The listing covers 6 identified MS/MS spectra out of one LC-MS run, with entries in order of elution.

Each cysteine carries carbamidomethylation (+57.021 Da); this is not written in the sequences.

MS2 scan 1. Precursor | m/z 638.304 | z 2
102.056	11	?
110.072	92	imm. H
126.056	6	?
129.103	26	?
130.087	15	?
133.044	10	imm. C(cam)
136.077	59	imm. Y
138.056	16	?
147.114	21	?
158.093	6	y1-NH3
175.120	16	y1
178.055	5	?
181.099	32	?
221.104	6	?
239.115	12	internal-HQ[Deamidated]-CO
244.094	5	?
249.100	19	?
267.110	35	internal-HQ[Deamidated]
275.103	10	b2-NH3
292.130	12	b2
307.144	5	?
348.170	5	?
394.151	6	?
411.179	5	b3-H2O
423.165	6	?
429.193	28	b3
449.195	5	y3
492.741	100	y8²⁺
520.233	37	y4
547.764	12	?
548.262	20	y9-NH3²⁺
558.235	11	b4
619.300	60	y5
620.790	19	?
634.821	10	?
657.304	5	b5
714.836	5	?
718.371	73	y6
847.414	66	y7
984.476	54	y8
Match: YQHQ[Deamidated]VVANCR, 99%
Mods: deamidation on Q4
Elemental formula: C53H82N18O17S
Cleavages seen: 7 of 9
Protein: Serine hydroxymethyltransferase, cytosolic (SHMT1, P34896)

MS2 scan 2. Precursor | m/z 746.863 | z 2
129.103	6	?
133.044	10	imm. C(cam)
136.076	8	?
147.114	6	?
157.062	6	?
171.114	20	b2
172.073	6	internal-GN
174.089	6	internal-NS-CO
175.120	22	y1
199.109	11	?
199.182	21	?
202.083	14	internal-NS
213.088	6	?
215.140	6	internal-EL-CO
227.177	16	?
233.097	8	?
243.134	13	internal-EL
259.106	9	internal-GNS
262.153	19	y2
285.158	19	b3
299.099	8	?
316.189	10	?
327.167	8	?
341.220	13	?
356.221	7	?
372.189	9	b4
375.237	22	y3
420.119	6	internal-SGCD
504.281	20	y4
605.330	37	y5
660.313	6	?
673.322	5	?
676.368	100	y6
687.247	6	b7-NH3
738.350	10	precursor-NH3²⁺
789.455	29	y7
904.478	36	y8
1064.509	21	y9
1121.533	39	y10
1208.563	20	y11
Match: LGNSGCDIATELSR, 99%
Mods: only the fixed ones
Elemental formula: C59H101N19O24S
Cleavages seen: 12 of 13
Protein: Flavin-containing monooxygenase 3 (FMO3, P31513)

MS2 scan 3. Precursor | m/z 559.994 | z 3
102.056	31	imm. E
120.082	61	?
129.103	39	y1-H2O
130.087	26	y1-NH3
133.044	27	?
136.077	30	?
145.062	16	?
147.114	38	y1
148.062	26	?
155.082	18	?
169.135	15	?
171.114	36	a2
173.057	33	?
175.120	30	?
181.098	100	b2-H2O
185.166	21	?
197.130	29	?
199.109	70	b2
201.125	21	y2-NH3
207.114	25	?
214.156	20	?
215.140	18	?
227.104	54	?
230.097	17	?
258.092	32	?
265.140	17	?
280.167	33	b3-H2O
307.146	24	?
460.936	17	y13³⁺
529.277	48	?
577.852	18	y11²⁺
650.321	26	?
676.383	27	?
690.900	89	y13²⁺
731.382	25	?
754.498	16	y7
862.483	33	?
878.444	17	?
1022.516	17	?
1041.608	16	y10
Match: PTVPELGTEGLRPLAK, 90%
Mods: none
Elemental formula: C75H128N20O23
Cleavages seen: 6 of 15
Protein: Isochorismatase domain-containing protein 2 (ISOC2, Q96AB3)

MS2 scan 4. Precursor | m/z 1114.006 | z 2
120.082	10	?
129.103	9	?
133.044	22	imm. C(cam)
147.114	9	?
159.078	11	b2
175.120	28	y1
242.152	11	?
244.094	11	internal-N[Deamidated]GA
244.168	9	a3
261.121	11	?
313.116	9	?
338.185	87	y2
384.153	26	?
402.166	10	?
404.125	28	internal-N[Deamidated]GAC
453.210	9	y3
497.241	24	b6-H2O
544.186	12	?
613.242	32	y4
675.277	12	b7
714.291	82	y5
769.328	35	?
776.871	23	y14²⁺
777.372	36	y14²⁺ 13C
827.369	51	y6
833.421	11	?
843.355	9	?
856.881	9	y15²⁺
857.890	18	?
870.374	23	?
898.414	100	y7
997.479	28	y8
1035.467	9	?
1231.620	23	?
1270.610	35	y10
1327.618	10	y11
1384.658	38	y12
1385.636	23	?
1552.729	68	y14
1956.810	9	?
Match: SAIN[Deamidated]GACPAGGCLVALTCDYR, 99%
Mods: deamidation on N4
Elemental formula: C91H147N27O32S3
Cleavages seen: 14 of 20
Protein: Enoyl-CoA delta isomerase 1, mitochondrial (ECI1, P42126)

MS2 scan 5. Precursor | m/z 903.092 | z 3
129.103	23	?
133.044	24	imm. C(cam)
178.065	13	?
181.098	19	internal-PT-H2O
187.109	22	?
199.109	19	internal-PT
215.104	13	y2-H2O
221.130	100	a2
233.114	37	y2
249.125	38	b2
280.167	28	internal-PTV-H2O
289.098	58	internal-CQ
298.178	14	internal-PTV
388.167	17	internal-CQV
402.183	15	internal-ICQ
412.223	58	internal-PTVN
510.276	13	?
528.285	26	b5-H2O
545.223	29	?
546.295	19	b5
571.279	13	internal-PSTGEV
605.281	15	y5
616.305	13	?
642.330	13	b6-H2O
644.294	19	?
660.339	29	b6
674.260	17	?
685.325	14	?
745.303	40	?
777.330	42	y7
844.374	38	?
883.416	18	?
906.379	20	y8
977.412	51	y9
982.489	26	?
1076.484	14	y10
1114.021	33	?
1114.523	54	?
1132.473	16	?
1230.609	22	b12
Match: TFPTVNPSTGEVICQVAEGDKEDVD, 90%
Mods: only the fixed ones
Elemental formula: C114H179N29O45S
Cleavages seen: 10 of 24
Protein: Aldehyde dehydrogenase, mitochondrial (ALDH2, P05091)

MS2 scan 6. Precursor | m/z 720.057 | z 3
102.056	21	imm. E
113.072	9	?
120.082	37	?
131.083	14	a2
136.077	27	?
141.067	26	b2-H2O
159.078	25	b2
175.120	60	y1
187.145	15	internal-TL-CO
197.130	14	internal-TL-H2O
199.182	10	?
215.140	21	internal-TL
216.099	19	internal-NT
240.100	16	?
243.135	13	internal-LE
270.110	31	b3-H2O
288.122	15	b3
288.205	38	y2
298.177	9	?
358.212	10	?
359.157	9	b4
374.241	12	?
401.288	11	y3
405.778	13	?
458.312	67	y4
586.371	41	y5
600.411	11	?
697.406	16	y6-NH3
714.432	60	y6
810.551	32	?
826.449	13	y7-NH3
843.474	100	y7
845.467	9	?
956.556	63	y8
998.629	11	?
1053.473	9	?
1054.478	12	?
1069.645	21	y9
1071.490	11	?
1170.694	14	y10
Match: GTEAENTATLTLLEQQGLIR, 99%
Mods: none
Elemental formula: C91H156N26O34
Cleavages seen: 13 of 19
Protein: Phosphoenolpyruvate carboxykinase [GTP], mitochondrial (PCK2, Q16822)

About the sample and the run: The sample analysed here came from Homo sapiens. Sample details: method: Q Exactive, LC-MS/MS. Acquired with HCD fragmentation.